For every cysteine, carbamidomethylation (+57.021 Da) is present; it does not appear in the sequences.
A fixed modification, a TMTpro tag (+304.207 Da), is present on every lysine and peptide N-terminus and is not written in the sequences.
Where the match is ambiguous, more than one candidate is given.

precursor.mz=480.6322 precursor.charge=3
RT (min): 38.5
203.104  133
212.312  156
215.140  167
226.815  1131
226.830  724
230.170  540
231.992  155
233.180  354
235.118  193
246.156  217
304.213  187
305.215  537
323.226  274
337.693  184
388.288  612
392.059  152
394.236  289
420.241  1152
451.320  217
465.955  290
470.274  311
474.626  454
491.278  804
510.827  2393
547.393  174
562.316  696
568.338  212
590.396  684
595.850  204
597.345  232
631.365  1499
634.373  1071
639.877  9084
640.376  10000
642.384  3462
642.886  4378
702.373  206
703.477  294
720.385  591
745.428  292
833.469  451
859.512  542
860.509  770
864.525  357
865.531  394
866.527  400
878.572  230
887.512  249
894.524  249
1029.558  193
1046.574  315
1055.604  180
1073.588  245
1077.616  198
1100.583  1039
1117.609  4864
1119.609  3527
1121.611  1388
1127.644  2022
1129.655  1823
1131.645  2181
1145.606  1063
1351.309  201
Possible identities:
1. DAAGTLKR: 0.90
Molecular formula: C50[13C]14H112N14[15N]4O18
Calculated mass: 1438.8753 Da
Share of listed intensity explained: 13%
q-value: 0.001
Protein: Ribulose-phosphate 3-epimerase (rpe, Q6MJL8)
Measured neutral mass: 1438.875 Da
Assignments: 304.213 (y2++); 305.215 (cleaved tag); 420.241 (b1); 474.626 (parent-H2O+++); 491.278 (b2); 510.827 (y7++); 562.316 (b3); 590.396 (y2-NH3); 702.373 (b5-H2O); 703.477 (y3-NH3); 720.385 (b5); 833.469 (b6); 878.572 (y5)

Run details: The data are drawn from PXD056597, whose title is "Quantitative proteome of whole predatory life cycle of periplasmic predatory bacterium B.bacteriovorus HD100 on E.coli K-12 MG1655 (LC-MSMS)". Sample species: Bdellovibrio bacteriovorus HD100. Conditions of this sample: strain: HD100 and K-12 MG1655; material: cell pellet; genotype: wild type; medium: Ca/HEPES buffer. The digestion used trypsin. What were the spectra measured on? Orbitrap Fusion Lumos.